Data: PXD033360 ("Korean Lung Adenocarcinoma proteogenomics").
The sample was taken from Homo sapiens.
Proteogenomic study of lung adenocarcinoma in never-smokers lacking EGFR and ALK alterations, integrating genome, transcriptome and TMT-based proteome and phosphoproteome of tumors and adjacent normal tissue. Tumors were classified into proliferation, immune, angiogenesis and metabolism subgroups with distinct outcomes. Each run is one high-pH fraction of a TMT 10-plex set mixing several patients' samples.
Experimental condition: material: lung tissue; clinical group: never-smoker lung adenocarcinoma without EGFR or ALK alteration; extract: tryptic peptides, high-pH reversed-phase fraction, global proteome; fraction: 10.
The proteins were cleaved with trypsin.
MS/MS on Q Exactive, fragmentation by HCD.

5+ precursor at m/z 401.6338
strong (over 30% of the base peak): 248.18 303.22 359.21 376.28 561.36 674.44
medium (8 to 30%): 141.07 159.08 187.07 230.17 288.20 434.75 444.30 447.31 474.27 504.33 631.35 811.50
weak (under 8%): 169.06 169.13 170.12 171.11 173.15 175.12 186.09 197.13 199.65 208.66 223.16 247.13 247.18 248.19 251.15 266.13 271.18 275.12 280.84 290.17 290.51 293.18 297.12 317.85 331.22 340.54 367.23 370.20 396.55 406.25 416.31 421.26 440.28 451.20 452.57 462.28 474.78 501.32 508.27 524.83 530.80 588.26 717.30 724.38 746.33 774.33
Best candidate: (tmt)-LTIGEGQQHHLGGAK(tmt), almost certain, 99%
Elemental formula: C82[13C]8H148N24[15N]2O25; Explained intensity: 39%; Protein: Fibrinogen gamma chain (FGG, P02679); Organism: Homo sapiens; Neutral mass: 2003.133 Da
Identified fragments: 186.09 internal-GGA | 230.17 intact tag | 376.28 y1 | 406.25 y6^2 | 416.31 a2 | 444.30 b2 | 447.31 y2 | 451.20 internal-GQQH | 474.78 y7^2 | 504.33 y3 | 561.36 y4 | 631.35 y10^2 | 674.44 y5 | 724.38 y12^2 | 811.50 y6